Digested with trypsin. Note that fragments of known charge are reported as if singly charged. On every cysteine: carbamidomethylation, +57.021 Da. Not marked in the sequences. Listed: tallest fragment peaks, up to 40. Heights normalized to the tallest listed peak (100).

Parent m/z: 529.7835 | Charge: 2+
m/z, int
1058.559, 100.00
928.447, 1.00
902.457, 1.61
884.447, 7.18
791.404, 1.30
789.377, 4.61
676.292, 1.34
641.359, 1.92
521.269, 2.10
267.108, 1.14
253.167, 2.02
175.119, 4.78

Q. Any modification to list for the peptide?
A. No, there is none to report.

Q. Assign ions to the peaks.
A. {"y1": 175.119, "b2-NH3": 253.167, "parent-NH3(2+)": 521.269, "b5": 641.359, "y5": 676.292, "y6": 789.377, "b7": 884.447, "y7-NH3": 928.447, "parent": 1058.559}

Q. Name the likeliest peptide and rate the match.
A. LRLEEQDR
Posterior probability: 0.99